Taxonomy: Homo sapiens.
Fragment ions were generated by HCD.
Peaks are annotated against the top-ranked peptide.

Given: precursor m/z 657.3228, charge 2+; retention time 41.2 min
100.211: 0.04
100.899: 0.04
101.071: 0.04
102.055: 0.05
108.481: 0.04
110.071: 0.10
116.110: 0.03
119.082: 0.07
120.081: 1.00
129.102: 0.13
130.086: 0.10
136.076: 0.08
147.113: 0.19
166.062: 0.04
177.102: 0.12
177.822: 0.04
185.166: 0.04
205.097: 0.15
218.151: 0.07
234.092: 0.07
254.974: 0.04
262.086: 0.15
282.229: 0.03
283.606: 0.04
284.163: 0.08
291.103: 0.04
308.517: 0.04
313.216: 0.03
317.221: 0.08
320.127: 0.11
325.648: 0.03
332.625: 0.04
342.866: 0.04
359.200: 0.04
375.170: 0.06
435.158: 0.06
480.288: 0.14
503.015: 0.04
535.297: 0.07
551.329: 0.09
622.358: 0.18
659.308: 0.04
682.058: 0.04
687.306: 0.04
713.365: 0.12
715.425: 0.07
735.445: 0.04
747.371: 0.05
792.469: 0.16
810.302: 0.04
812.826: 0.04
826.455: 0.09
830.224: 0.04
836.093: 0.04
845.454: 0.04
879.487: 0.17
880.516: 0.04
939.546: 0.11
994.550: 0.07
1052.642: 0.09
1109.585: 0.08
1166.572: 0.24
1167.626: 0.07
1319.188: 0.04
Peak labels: 120.081 = immonium F, 129.102 = y1-H2O, 130.086 = y1-NH3, 136.076 = immonium Y, 147.113 = y1, 177.102 = a2, 205.097 = b2, 218.151 = y2, 317.221 = y3, 320.127 = b3, 435.158 = b4, 480.288 = y4, 551.329 = y5, 622.358 = y6, 735.445 = y7, 792.469 = y8, 879.487 = y9, 1166.572 = y12
Sequence: FGDDSGLAAYVAK 0.99
Modified residues: none; Monoisotopic mass: 1312.6299 Da; Error: +0.8 ppm; From protein: 2-Hydroxyacid oxidase 1 (HAO1, Q9UJM8); Position in protein: 199-211; Organism: Homo sapiens; Neutral mass: 1312.631 Da